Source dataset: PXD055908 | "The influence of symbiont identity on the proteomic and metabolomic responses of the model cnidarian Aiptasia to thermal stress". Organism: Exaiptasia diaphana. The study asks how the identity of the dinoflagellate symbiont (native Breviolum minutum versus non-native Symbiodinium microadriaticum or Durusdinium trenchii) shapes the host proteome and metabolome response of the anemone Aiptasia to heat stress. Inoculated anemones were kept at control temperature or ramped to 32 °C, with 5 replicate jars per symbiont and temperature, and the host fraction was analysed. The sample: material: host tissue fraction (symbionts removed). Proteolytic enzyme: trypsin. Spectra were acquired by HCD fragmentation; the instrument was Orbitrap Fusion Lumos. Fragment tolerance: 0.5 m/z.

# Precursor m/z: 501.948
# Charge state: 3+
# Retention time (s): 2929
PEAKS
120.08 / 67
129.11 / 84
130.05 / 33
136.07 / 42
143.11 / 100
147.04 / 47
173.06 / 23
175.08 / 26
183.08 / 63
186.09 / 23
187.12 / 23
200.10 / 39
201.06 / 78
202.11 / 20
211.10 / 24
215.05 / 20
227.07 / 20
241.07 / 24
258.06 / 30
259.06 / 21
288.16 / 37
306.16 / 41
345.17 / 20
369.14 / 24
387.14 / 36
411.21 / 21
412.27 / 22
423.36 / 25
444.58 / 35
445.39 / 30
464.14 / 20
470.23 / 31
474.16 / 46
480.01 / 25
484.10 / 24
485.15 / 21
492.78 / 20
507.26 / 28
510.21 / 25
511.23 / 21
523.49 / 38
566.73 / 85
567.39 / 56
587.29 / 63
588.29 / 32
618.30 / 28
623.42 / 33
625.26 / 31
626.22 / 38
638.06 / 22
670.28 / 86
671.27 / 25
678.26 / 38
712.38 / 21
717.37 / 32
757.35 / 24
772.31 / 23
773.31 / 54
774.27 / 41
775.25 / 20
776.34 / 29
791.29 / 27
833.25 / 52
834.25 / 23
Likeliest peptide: EEISSLKVTLEQK, 99%
Modifications: none | Elemental formula: C65H114N16O24 | Monoisotopic mass: 1502.8192 Da | Cleavages seen: 8 of 12 | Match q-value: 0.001 | From protein: FERM domain-containing protein (A0A913X903) | Position in protein: 454-466 | Taxon: Exaiptasia diaphana | Precursor neutral mass: 1502.822 Da
Peak assignments: y1 +K 147.04 | y5 618.30 | y6 +V 717.37 | y7(2+) +K 423.36 | y8(2+) +L 480.01 | y9(2+) +S 523.49 | y10(2+) +S 566.73 | y11(2+) +I 623.42 | y1-H2O 129.11 | y2-NH3 258.06 | b2-H2O 241.07